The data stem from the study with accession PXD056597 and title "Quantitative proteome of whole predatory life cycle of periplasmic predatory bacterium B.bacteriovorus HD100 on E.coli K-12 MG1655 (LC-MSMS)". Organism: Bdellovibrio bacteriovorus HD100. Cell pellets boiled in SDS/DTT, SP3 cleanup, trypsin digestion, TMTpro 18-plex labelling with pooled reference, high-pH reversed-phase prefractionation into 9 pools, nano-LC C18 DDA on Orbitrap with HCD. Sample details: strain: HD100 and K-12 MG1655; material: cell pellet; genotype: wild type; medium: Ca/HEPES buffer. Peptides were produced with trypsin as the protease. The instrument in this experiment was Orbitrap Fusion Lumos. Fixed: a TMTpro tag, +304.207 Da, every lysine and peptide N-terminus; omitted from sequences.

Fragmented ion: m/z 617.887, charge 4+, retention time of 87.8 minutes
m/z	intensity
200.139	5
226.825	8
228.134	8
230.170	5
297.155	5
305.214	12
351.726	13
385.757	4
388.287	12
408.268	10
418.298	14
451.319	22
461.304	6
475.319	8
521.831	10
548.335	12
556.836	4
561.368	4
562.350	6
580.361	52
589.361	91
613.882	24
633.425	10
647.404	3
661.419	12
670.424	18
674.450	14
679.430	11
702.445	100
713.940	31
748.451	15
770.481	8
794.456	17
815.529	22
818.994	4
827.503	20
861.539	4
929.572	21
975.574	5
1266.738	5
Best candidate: IGNLLNLSLKDVEK (confident)
Calculated mass: 2467.5195 Da
Share of listed intensity explained: 86%
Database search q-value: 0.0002
From protein: DNA-directed RNA polymerase subunit beta' (rpoC, Q6MJ10)
Taxon: Bdellovibrio bacteriovorus
Neutral mass: 2467.519 Da
Residues whose order the peaks leave open: none
Matched peaks:
200.139	5	int. NL-CO
226.825	8	unknown
228.134	8	int. NL
230.170	5	unknown
297.155	5	unknown
305.214	12	whole tag
351.726	13	unknown
385.757	4	unknown
388.287	12	unknown
408.268	10	unknown
418.298	14	b1
451.319	22	y1
461.304	6	unknown
475.319	8	b2
521.831	10	unknown
548.335	12	int. KD
556.836	4	unknown
561.368	4	a3
562.350	6	y2-H2O
580.361	52	y2
589.361	91	b3
613.882	24	y5 2+
633.425	10	int. SLK
647.404	3	int. KDV
661.419	12	y3-H2O
670.424	18	y6 2+
674.450	14	a4
679.430	11	y3
702.445	100	b4
713.940	31	y7 2+
748.451	15	int. SLKD
770.481	8	y8 2+
794.456	17	y4
815.529	22	b5
818.994	4	y9-NH3 2+
827.503	20	y9 2+
861.539	4	unknown
929.572	21	b6
975.574	5	unknown
1266.738	5	unknown